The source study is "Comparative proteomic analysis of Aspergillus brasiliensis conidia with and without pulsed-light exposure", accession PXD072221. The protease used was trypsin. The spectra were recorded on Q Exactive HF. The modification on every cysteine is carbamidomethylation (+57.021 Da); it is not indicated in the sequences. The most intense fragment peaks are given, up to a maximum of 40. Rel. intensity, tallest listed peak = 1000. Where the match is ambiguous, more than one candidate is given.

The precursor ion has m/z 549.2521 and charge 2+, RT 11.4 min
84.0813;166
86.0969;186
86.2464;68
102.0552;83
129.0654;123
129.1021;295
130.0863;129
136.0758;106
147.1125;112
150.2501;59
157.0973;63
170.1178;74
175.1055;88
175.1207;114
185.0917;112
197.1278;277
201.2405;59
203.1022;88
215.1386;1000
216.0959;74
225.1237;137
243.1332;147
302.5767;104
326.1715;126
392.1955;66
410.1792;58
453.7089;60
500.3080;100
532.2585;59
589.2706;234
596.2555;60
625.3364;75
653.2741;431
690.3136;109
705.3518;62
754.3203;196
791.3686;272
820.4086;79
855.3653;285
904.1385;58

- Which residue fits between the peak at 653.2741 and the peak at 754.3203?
  The difference is 101.0462, which corresponds to threonine (T), residue mass 101.0477.

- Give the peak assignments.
  84.0813 (K-17 immonium), 86.0969 (L/I immonium), 102.0552 (a1), 129.1021 (y1-18), 130.0863 (y1-17), 147.1125 (y1), 175.1055 (int TT-28), 185.0917 (int TT-18), 203.1022 (int TT), 215.1386 (a2), 216.0959 (int TGG), 225.1237 (b2-18), 243.1332 (b2), 326.1715 (b3-18), 392.1955 (y3), 589.2706 (y6-64), 596.2555 (y5), 653.2741 (y6), 754.3203 (y7), 791.3686 (y8-64), 855.3653 (y8)

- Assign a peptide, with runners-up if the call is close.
  EITTGGM[+15.9949]NMK
ID confidence: 0.90
Other possibilities: EITTGGMNM[+15.9949]K (0.05)
The peaks do not settle the modification site.

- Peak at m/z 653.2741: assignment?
  The peak at m/z 653.2741 comes from y6, that is, the last 6 residues (GGMNMK), charge 1+.

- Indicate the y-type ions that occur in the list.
  y1, y3, y5, y6, y7 and y8.